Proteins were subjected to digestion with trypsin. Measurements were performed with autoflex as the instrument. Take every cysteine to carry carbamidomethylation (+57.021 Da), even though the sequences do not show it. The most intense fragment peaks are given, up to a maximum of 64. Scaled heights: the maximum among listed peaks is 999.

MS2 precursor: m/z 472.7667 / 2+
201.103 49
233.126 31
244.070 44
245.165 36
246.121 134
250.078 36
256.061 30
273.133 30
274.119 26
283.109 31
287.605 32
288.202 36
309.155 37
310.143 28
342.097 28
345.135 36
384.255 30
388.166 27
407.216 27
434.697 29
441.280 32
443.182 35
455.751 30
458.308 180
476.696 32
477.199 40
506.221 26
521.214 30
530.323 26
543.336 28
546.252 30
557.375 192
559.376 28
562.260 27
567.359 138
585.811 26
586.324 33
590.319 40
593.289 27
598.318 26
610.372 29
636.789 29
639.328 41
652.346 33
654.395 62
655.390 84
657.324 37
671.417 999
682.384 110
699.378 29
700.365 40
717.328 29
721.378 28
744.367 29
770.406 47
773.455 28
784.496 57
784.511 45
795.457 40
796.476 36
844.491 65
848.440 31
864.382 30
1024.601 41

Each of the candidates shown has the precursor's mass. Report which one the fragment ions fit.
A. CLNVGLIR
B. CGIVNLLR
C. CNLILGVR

The answer is A, CLNVGLIR. Matches (b and y ions) = 6 for A, 2 for B and 3 for C.

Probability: 99%
Explained peaks: 274.119 = b_2 | 288.202 = y_2 | 388.166 = b_3 | 441.280 = y_4-NH3 | 458.308 = y_4 | 557.375 = y_5 | 639.328 = b_6-H2O | 654.395 = y_6-NH3 | 671.417 = y_6